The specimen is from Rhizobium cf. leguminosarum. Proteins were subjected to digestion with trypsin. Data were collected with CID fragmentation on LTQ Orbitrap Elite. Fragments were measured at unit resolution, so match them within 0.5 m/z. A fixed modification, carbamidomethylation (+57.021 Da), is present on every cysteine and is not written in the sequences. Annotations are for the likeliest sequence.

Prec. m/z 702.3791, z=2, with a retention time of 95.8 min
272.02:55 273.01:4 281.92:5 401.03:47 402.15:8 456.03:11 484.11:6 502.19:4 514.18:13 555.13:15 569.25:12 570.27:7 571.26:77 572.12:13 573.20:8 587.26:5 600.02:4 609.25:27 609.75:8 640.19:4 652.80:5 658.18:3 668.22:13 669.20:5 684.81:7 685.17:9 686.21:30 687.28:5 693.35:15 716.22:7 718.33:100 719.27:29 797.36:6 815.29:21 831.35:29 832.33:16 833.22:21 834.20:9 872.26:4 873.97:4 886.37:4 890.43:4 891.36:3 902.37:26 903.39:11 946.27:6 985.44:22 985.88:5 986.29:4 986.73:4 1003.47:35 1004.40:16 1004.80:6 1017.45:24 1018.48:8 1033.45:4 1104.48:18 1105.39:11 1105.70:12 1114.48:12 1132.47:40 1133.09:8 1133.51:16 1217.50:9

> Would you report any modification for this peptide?
Negative.

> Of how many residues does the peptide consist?
13 residues in total.

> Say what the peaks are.
  272.02 y2
  401.03 y3
  514.18 y4
  571.26 y5
  718.33 y6
  831.35 y7
  902.37 y8
  1017.45 y9
  1104.48 y10
  1217.50 y11
  609.25 y11²⁺
  652.80 y12²⁺
  502.19 b5
  573.20 b6
  686.21 b7
  833.22 b8
  890.43 b9
  1003.47 b10
  1132.47 b11
  281.92 b3-H2O
  484.11 b5-H2O
  555.13 b6-H2O
  668.22 b7-H2O
  815.29 b8-H2O
  872.26 b9-H2O
  985.44 b10-H2O
  1114.48 b11-H2O
  693.35 precursor-H2O²⁺
  402.15 y3 iso1
  572.12 y5 iso1
  669.20 b7-H2O iso1
  687.28 b7 iso1
  719.27 y6 iso1
  832.33 y7 iso1
  834.20 b8 iso1
  903.39 y8 iso1
  1004.40 b10 iso1
  1018.48 y9 iso1
  1105.39 y10 iso1

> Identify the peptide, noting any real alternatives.
1. VSLSDAIFGLEPR - almost certain, 99%